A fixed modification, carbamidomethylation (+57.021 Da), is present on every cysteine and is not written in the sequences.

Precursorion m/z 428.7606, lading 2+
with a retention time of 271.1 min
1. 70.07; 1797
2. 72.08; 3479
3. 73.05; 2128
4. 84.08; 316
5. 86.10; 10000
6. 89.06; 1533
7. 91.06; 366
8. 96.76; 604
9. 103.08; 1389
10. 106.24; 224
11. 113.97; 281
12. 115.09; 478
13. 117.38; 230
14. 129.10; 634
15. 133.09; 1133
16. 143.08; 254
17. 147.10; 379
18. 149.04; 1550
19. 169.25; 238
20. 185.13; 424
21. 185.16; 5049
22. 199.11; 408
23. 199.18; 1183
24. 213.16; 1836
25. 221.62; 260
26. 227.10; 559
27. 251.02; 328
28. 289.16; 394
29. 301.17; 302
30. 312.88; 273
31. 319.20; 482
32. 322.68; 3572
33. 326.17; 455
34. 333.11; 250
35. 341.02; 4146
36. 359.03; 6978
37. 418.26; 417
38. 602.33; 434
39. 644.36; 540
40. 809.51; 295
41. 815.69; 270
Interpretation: VLPEVTAK (moderate, 75%); something unlisted (very weak, 25%)
Neutral mass: 855.507 Da
Peaks accounted for:
70.07 → imm. P
72.08 → imm. V
84.08 → imm. K-NH3
86.10 → imm. L/I
129.10 → y1-H2O
185.16 → a2
199.11 → PE-CO internal
213.16 → b2
227.10 → PE internal
319.20 → y3
322.68 → y6++
326.17 → PEV internal
418.26 → y4
644.36 → y6

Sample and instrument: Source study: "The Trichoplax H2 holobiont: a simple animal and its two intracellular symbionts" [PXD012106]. The sample is from Trichoplax sp. H2. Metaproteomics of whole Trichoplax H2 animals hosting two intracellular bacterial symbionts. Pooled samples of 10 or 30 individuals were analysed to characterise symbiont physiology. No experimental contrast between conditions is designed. Conditions of this sample: material: whole animals. Protease used: trypsin. The instrument in this experiment was Q Exactive; ions were fragmented by HCD.